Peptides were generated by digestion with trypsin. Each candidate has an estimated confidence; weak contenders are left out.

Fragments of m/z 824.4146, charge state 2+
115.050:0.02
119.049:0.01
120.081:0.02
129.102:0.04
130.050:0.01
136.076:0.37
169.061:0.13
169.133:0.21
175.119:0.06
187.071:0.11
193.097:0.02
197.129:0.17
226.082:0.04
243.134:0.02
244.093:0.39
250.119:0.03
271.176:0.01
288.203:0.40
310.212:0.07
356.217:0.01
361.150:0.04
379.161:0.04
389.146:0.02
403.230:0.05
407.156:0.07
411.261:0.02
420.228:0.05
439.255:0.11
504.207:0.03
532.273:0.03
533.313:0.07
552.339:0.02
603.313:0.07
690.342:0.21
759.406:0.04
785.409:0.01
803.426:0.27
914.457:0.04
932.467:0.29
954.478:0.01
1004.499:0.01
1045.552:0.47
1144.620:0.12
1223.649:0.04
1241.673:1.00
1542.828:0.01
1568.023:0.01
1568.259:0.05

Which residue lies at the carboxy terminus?
Arginine, i.e. R.

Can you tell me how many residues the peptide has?
The peptide has 15 residues.

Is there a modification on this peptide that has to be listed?
Yes, modified as follows: acetylation on the N-terminus.

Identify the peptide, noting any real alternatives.
[Acetyl]-SGGYPVLELSAEDLR
Confidence: 0.99

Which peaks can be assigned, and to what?
175.119: y1
288.203: y2
403.230: y3
532.273: y4
603.313: y5
690.342: y6
803.426: y7
932.467: y8
1045.552: y9
1144.620: y10
1241.673: y11
130.050: b1
187.071: b2
244.093: b3
407.156: b4
504.207: b5
271.176: y2-NH3
785.409: y7-H2O
914.457: y8-H2O
169.061: b2-H2O
226.082: b3-H2O
389.146: b4-H2O
379.161: a4
115.050: int(GG)
169.133: int(PV-CO)
197.129: int(PV)
243.134: int(LE)
310.212: int(PVL)
356.217: int(LEL)
439.255: int(PVLE)
552.339: int(PVLEL)
136.076: Y immonium

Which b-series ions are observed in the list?
b1, b2, b3, b4 and b5.

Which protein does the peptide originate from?
Small ribosomal subunit protein uS2 (A0A3Q0KTS6), residues 2 to 16.